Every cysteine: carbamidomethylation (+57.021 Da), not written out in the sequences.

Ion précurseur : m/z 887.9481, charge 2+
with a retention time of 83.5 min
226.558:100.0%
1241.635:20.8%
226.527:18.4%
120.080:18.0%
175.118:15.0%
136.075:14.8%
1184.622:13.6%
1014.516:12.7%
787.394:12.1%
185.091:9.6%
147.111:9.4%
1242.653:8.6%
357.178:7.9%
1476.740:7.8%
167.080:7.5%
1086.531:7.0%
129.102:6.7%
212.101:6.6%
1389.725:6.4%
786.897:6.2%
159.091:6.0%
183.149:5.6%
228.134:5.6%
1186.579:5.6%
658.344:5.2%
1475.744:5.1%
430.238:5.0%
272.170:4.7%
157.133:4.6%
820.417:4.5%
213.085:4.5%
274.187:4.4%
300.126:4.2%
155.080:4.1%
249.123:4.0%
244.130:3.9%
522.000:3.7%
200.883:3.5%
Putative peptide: MAPSFGGINLEDISAPR
How sure: 99%
Mods: none
Formula: C77H123N21O25S
Calculated mass: 1773.8720 Da
Precursor mass error: +5.4 ppm
Precursor neutral mass: 1773.882 Da
Order not fixed by the main ion series: M1-A2, S4-F5, G7-I8, N9-L10, D12-I13, S14-A15
Fragment ions: 120.080 = Imm-F; 175.118 = y1; 228.134 = internal GGI; 272.170 = y2; 357.178 = internal NLE; 430.238 = y4; 658.344 = y6; 786.897 = y15(2+); 787.394 = y7; 1014.516 = y9; 1184.622 = y11; 1241.635 = y12; 1475.744 = y14; 1476.740 = y14 iso1

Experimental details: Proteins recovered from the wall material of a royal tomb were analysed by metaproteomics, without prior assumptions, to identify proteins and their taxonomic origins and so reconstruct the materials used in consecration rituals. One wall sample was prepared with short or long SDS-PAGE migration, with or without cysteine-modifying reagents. The sample: material: tomb wall material. Proteins were cut into peptides with trypsin. These are HCD spectra acquired on Orbitrap Exploris 480.